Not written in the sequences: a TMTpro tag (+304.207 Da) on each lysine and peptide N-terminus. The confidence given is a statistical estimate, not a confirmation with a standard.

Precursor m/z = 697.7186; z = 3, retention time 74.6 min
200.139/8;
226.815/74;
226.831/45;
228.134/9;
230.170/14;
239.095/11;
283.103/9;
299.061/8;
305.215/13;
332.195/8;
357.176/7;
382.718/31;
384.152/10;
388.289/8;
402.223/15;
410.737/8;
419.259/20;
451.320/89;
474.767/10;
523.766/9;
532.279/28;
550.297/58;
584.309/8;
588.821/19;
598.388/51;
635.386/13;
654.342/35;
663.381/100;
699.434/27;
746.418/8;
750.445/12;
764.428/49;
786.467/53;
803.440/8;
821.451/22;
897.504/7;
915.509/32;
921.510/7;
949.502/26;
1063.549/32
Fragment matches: y1 (451.320) | y2 (598.388) | y3 (699.434) | y4 (786.467) | y5 (915.509) | b1 (419.259) | b2 (550.297) | b3 (663.381) | b4 (764.428) | b5 (821.451) | b6 (949.502) | b7 (1063.549) | y5-H2O (897.504) | b4-H2O (746.418) | b5-H2O (803.440) | a3 (635.386) | a6 (921.510) | internal NL-CO (200.139) | internal NL (228.134) | internal NLE (357.176) | tag ion (305.215)
Top hit: NMLTGQNLESTFK
Probability: 0.99
Modifications: only the fixed ones | Formula: C79[13C]14H153N19[15N]4O28S | Share of listed intensity explained: 64% | Bond coverage: 12 of 12 | Species: Bdellovibrio bacteriovorus

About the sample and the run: This one is from Bdellovibrio bacteriovorus HD100. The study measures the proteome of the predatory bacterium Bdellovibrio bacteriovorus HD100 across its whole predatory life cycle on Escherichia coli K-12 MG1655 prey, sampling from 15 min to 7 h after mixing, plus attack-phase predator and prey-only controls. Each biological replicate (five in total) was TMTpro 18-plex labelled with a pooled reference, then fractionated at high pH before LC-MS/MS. Sample details: strain: HD100 and K-12 MG1655; material: cell pellet; genotype: wild type; medium: Ca/HEPES buffer. The sample was digested using trypsin. Instrument = Orbitrap Fusion Lumos.